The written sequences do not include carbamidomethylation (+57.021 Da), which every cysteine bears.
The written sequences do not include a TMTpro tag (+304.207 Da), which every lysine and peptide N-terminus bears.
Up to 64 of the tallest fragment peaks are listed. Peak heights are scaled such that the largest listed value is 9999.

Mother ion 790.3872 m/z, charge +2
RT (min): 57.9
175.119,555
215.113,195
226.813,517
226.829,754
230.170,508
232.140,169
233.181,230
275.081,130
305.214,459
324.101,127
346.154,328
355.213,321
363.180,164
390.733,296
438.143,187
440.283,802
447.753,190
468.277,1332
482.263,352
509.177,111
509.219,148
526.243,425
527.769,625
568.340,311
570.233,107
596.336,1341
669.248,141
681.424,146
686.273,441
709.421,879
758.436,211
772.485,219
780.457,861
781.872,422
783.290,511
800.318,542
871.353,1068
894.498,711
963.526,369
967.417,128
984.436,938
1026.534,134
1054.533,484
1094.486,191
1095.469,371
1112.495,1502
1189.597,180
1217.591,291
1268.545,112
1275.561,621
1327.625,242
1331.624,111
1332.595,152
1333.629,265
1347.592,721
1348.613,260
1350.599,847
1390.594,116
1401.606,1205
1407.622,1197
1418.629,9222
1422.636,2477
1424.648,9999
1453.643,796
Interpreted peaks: y1 = 175.119, y2-NH3 = 215.113, y2 = 232.140, tag ion = 305.214, y3-NH3 = 346.154, y3 = 363.180, internal NCY = 438.143, a1 = 440.283, b1 = 468.277, internal ANCY = 509.177, y4-NH3 = 509.219, y4 = 526.243, a2 = 568.340, b2 = 596.336, y5-NH3 = 669.248, a3 = 681.424, y5 = 686.273, b3 = 709.421, b4 = 780.457, p-NH3 2+ = 781.872, y6-NH3 = 783.290, y6 = 800.318, y7 = 871.353, b5 = 894.498, y8-NH3 = 967.417, y8 = 984.436, a6 = 1026.534, b6 = 1054.533, y9-NH3 = 1095.469, y9 = 1112.495, a7 = 1189.597, b7 = 1217.591
ID: YQLANCYMGR 99%
PTMs: only the fixed ones
Calculated monoisotopic mass: 1578.7608 Da
Intensity explained: 33%
Bonds covered: 9 of 9
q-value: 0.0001

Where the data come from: Digested with trypsin. Spectra were acquired on Orbitrap Fusion Lumos.